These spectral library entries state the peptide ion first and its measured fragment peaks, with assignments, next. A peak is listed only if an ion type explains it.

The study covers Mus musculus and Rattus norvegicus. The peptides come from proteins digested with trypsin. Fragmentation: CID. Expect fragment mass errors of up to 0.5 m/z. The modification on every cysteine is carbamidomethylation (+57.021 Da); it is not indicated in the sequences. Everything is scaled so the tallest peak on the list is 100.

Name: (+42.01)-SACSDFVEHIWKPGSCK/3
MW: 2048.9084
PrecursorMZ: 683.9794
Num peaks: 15
548.25 12 y5
556.91 6 y9^2
611.54 9 y15-H2O^3
617.42 28 y15^3
621.44 9 y10^2
641.12 52 y16^3
687.83 5 b11^2
744.58 16 y12^2
802.15 28 y13^2
809.18 2 b7
845.64 100 y14^2
862.47 12 y7
863.39 3 y7 isotope
925.64 39 y15^2
961.15 9 y16^2
Confidence: 99%

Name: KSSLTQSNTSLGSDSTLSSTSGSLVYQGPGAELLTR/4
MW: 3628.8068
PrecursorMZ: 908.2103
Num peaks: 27
428.80 31 y8^2
521.35 27 y10^2
631.36 32 y5
702.42 17 y6
742.52 16 y7-NH3
759.57 18 y7
854.37 50 b17^2
856.44 100 y8
857.61 26 y8 isotope
875.10 27 y17^2
913.53 50 y9
914.63 19 y9 isotope
941.58 17 b19^2
961.98 35 y19^2
1035.73 19 b21^2
1041.64 42 y10
1069.46 14 y21^2
1107.70 26 b23^2
1112.91 16 y22^2
1147.68 17 b11
1164.39 46 b24^2
1204.75 73 y11 or b12
1213.56 59 y24^2 or b25^2
1242.37 26 y25^2
1295.22 19 b26^2
1359.21 28 b27^2
1387.66 15 b28^2
Confidence: 99%